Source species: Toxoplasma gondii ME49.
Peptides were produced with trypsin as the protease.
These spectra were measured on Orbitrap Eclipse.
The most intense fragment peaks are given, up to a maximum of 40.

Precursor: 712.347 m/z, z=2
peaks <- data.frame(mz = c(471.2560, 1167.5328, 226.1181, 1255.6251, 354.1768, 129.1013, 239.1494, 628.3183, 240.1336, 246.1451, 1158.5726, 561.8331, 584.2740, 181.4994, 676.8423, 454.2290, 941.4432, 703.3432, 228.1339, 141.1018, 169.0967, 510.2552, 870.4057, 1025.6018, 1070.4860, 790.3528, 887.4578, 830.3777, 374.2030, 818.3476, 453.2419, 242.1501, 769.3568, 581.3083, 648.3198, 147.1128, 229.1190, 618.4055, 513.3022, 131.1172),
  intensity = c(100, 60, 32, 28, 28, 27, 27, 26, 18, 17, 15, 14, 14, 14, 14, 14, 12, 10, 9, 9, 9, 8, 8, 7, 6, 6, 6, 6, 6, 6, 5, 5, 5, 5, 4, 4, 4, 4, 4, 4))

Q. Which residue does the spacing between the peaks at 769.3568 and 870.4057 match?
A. They sit 101.0489 apart, and that matches threonine (T) (residue mass 101.0477).

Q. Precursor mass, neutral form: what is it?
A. It is 1422.679 Da, since (m/z − 1.00728) × 2 gives that value.

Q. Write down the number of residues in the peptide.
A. 12 residues.

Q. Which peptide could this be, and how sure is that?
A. QKPEATC[+57.0215]VTFDK
How sure: 99%

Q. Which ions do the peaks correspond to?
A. 129.10: y1-H2O+, 147.11: y1+, 239.15: b2-H2O+, 240.13: b2-NH3+, 510.26: y4+, 584.27: y10++, 648.32: y11++, 703.34: precursor-H2O++, 769.36: y6+, 870.41: y7+, 941.44: y8+, 1070.49: y9+, 1167.53: y10+

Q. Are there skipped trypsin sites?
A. No missed sites.

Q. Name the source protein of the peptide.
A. Pre-mRNA-processing factor 19 (TGME49_320210, A0A125YIX7), residues 434 to 445.

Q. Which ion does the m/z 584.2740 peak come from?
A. The ion y10++ gives the peak at m/z 584.2740; it corresponds to the last 10 residues (PEATCVTFDK), charge 2+.